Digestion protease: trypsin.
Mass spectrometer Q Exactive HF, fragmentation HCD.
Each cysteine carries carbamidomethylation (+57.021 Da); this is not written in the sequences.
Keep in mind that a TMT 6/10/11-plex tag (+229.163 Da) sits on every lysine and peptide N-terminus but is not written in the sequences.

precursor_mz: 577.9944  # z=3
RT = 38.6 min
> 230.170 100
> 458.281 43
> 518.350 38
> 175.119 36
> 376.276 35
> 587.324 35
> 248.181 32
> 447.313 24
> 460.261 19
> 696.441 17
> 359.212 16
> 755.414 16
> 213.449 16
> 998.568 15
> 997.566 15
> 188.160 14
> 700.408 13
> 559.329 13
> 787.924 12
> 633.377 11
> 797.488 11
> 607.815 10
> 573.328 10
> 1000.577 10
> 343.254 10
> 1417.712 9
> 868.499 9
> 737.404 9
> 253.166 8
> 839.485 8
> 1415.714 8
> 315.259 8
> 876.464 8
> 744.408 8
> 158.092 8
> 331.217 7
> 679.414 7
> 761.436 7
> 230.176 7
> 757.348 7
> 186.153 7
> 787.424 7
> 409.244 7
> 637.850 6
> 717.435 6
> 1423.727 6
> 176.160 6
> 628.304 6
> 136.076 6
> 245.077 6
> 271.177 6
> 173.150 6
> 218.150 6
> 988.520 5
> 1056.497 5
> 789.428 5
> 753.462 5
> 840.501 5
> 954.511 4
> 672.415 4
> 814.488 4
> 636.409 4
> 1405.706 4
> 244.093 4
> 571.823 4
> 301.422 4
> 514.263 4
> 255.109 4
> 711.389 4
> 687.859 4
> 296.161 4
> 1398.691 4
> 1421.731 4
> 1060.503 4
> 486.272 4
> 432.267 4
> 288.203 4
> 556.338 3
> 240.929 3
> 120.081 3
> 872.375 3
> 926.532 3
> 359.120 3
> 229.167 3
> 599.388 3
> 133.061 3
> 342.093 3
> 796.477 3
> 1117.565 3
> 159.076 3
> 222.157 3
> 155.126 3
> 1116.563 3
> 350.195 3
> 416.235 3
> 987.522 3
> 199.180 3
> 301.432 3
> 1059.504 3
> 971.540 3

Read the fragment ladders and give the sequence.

The precursor at m/z 577.9944, charge 3+, has a neutral mass of 1730.961 Da.

y ions read from the C-terminal end; the starting point is water plus a proton (19.018):
y1 376.276: +357.258 = K(+229.16)
y2 447.313: +71.037 = A
y3 518.350: +71.037 = A
y4 633.377: +115.027 = D
y5 761.436: +128.059 = Q
y6 876.464: +115.028 = D
Remaining mass between the last y ion and MH+: 855.50 = a gap, not read here

With a proton (1.007) as the starting point, the b ladder from the N-terminus reads:
b1 343.254: +342.247 = L/I with the terminal +229.16
b2 458.281: +115.027 = D
b3 587.324: +129.043 = E
b4 700.408: +113.084 = L/I
b6 971.540: +271.132 = possibly D + R

From b 700.408, y 876.464 and the neutral mass: 156.10 = R

Calculated mass 1730.957 Da; matched peptide LDELRDQDAAK. The mass differences alone cannot distinguish L from I.

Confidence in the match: firm, 99%
Interpreted peaks: intact tag = 230.17; a1 = 315.26; b1 = 343.25; int DQD = 359.12; y1 = 376.28; y2 = 447.31; b2 = 458.28; b6(2+) = 486.27; int DELR = 514.26; y3 = 518.35; a3 = 559.33; y8(2+) = 573.33; b3 = 587.32; b8(2+) = 607.82; y4 = 633.38; y9(2+) = 637.85; a4 = 672.42; b4 = 700.41; y5-NH3 = 744.41; y5 = 761.44; b5-NH3 = 839.49; y6 = 876.46; b6-NH3 = 954.51; b6 = 971.54